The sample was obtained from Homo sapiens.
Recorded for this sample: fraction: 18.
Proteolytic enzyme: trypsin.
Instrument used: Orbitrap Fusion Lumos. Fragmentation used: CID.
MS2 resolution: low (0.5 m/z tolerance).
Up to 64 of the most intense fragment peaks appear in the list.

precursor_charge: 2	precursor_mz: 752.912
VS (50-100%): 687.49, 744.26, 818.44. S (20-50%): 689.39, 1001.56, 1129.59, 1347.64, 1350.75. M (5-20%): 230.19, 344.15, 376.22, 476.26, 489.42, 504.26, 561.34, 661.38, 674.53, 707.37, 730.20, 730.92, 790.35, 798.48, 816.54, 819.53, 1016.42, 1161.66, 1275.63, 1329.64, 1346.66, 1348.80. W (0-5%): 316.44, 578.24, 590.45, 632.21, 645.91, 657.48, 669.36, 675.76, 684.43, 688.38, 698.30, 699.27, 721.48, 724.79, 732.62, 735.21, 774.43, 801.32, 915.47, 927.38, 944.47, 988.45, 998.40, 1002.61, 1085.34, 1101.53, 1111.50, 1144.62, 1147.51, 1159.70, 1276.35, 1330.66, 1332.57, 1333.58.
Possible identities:
1. [TMT6plex]-NC[Carbamidomethyl]GQEPTLK[TMT6plex] (99%)
Molecular formula: C58[13C]8H111N15[15N]2O20S
Theoretical neutral mass: 1503.8121 Da
Share of listed intensity explained: 67%
Source protein: SKA complex subunit 1 (SKA1, Q96BD8)
Position in protein: 28-36
Organism: Homo sapiens
Residues the ladder does not order: none
Fragment assignments:
y4	687.49
b5	818.44
prec-H2O++	744.26
b8	1129.59
b4	689.39
y7	1001.56
y1	376.22
y8	1161.66
y5	816.54
a5	790.35
b1	344.15
y2	489.42
b7	1016.42
b2	504.26
b3	561.34
a2	476.26
a4	661.38
b5 13C	819.53
y5-H2O	798.48
y4 13C	688.38
b8-H2O	1111.50
y3	590.45
b6	915.47
y8-NH3	1144.62
b7-H2O	998.40
y7 13C	1002.61
b5-NH3	801.32